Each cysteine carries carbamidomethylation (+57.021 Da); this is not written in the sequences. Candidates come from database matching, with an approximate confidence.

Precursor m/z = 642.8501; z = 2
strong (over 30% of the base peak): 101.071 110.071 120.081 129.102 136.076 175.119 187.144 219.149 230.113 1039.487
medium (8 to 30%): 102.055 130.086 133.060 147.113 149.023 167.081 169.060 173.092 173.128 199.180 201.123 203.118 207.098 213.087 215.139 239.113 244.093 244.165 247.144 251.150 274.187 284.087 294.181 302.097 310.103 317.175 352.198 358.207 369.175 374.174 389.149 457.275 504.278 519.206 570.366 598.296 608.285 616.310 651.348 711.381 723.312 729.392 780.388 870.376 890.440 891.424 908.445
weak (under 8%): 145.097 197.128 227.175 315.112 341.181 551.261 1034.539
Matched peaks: y2 at 230.113, H immonium at 110.071, Y immonium at 136.076, b3 at 352.198, b2 at 239.113, y2-17 at 213.087, b6-18 at 711.381, b6 at 729.392, b5-18 at 598.296, b5 at 616.310, y1 at 133.060
Ranking:
* THLYTLIVNPN: 99%
Mods: none; Elemental formula: C59H93N15O17; Matched intensity: 24%; Backbone bonds with an ion: 6 of 10; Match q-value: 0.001; Precursor neutral mass: 1283.686 Da; Cleavage: one end was not made by the enzyme; Residues the ladder does not order: T1-H2, Y4-T5, I7-N9

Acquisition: Organism: Schistosoma mansoni. The sample: material: male head; time: adult, 45 days after mouse infection; sex: male. Proteolysis: trypsin.